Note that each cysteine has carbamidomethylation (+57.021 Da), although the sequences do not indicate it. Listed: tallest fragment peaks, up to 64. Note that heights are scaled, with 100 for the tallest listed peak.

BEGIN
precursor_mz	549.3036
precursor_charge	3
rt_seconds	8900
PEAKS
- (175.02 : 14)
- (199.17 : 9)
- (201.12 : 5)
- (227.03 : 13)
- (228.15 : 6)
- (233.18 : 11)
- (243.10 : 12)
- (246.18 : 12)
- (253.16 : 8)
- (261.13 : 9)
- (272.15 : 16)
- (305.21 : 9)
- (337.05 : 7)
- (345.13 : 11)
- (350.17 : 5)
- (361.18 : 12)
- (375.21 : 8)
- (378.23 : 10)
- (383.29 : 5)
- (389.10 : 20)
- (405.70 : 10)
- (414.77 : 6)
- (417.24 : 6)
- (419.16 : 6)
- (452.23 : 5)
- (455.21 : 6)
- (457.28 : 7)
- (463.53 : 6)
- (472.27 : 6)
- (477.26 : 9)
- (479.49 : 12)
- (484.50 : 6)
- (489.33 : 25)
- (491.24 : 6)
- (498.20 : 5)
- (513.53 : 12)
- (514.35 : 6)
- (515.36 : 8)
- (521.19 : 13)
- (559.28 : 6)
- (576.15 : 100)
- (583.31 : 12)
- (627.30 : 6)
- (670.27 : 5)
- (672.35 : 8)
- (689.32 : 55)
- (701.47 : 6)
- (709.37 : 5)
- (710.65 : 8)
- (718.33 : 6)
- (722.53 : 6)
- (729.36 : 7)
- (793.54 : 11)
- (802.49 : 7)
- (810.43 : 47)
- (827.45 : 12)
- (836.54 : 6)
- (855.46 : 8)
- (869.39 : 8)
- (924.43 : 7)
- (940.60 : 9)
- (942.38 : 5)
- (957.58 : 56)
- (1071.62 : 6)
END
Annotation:
y1	175.02
a2	199.17
b2	227.03
y2	246.18
y6(2+)	345.13
y3	361.18
b8(2+)	405.70
b4	455.21
y4-17	472.27
b9(2+)	479.49
y4	489.33
y5	576.15
b6	583.31
y6-17	672.35
y6	689.32
b8	810.43
y7	836.54
b9	957.58
Call: IIVEGANLFISQDAR, secure, 99%
Modifications: none
Molecular formula: C73H120N20O23
Matched intensity: 54%
Precursor neutral mass: 1644.889 Da
Order not shown by the fragments: V3-E4, G5-A6, N7-L8

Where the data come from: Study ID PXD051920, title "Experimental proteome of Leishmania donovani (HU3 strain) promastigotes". Material from Leishmania donovani was analysed. Experimental condition: strain: HU3; material: promastigote cells; time: mid-logarithmic growth phase; medium: RPMI with 10% fetal bovine serum and hemin. Proteins were digested with trypsin. Data acquired on LTQ Orbitrap Velos. The fragment scans are low resolution (about ±0.5 m/z).